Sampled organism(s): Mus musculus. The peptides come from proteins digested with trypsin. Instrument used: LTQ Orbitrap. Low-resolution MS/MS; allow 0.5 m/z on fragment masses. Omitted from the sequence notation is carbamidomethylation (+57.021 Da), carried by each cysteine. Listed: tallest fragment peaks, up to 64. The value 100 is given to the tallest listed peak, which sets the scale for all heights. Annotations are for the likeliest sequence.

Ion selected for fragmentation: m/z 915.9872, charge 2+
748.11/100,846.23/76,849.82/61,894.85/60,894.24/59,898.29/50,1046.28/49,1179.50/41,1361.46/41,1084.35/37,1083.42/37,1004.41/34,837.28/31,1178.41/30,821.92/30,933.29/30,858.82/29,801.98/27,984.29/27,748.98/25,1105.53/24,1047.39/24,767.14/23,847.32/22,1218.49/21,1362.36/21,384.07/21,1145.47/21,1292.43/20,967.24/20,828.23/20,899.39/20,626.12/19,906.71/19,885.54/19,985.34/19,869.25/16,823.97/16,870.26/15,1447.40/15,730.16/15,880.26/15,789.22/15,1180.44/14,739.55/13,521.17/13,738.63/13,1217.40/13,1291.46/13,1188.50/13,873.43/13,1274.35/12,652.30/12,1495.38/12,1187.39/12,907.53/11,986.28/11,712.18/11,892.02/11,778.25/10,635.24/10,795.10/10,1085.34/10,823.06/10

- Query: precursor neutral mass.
  M = (m/z − 1.00728) × 2 = 1829.960 Da.

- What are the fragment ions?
  - 384.07: y3
- 626.12: y5
- 789.22: y6
- 846.23: y7
- 933.29: y8
- 1046.28: y9
- 1145.47: y10
- 1274.35: y11
- 1361.46: y12
- 898.29: b9
- 828.23: y7-H2O
- 821.92: y15-H2O(2+)
- 880.26: b9-H2O
- 1187.39: b12-H2O
- 906.71: parent-H2O(2+)
- 847.32: y7+i
- 899.39: b9+i
- 1047.39: y9+i
- 1362.36: y12+i

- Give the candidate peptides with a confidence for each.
  IGLSVSEVISGYEIACK[+6.0201] (99%)

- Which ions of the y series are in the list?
  y3, y5, y6, y7, y8, y9, y10, y11 and y12.

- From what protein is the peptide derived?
  T-complex protein 1 subunit theta (Cct8, P42932), residues 121 to 137 (shared; other genes: 1).

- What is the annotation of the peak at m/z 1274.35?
  For m/z 1274.35, the assignment is y11: the last 11 residues (EVISGYEIACK), charge 1+.